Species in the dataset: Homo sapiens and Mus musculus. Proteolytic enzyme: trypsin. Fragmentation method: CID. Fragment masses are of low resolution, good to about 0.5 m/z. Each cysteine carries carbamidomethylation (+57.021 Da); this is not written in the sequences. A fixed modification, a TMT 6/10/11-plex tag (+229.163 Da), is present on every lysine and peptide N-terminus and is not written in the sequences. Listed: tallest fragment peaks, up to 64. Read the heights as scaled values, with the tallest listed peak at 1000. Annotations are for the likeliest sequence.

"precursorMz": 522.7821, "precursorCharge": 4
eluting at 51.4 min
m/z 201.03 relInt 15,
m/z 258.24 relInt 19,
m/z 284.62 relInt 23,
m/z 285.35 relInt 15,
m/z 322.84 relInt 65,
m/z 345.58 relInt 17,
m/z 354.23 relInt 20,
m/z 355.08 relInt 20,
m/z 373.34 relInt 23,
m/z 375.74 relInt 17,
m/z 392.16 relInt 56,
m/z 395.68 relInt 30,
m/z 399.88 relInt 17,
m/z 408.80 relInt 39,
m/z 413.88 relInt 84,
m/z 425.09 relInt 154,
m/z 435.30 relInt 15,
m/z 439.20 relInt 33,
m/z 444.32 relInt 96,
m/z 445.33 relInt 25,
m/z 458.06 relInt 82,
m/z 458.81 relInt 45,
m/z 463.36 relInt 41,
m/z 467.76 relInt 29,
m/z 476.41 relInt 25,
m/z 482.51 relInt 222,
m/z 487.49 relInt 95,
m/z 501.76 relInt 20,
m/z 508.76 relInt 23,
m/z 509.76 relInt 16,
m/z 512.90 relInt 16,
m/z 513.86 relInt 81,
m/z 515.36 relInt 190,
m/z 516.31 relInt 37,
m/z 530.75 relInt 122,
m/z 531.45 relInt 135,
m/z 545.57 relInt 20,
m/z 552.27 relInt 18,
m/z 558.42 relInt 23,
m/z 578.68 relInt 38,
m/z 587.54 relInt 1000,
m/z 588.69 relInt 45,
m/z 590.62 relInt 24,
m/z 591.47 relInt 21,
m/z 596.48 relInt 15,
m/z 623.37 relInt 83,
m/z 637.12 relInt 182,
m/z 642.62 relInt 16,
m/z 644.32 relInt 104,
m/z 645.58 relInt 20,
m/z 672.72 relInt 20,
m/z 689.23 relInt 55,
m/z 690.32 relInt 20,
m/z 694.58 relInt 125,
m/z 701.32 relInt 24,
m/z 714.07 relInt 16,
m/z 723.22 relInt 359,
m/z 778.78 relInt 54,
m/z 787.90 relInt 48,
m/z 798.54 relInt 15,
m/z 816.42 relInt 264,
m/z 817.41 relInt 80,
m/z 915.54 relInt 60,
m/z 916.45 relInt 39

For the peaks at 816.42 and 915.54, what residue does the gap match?
The match is valine (V): gap 99.12, residue mass 99.07.

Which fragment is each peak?
  587.54 y9 2+
  723.22 y12 2+
  816.42 b6
  482.51 y12 3+
  515.36 b3
  637.12 y10 2+
  425.09 y10 3+
  694.58 y11 2+
  530.75 y8 2+
  644.32 b4
  444.32 b2
  487.49 y7 2+ or a3
  413.88 y6 2+
  817.41 b6 13C
  915.54 b7
  689.23 y5
  916.45 b7 13C
  516.31 b3 13C
  439.20 y3
  445.33 b2 13C
  701.32 b5
  558.42 b9 2+
  690.32 y5 13C

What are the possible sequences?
{"TLAEGDVLSFHHITYR": "99%"}

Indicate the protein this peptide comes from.
Broad substrate specificity ATP-binding cassette transporter ABCG2 (Abcg2, Q7TMS5, Mus musculus), residues 30 to 45.